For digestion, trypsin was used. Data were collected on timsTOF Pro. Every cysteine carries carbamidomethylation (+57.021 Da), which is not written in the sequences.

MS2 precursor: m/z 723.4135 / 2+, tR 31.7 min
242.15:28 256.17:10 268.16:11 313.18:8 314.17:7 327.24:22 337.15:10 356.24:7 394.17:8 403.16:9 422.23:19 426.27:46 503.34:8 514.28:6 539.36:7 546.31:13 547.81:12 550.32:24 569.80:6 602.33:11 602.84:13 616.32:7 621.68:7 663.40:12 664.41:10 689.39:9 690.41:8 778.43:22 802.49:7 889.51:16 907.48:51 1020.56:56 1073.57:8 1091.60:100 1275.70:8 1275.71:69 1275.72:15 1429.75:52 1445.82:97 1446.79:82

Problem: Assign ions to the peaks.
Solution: y4 at 422.23, y5 +K at 550.32, y6 +I at 663.40, y7 +D at 778.43, y8 +E at 907.48, y9 +I at 1020.56, y10 +A at 1091.60, y10^2 at 546.31, y11^2 +I at 602.84, y12 +A at 1275.72, b3 +AVA at 242.15, b5 +IA at 426.27, b6 +I at 539.36, y10-H2O at 1073.57, p at 1445.82, int(AIA) at 256.17

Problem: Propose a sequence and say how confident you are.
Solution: AVAIAIEDIKTSSK
Confidence in the match: 0.99
Other candidates: -

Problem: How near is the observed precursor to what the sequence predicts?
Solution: We calculate m/z 723.4141, so the error is -0.9 ppm.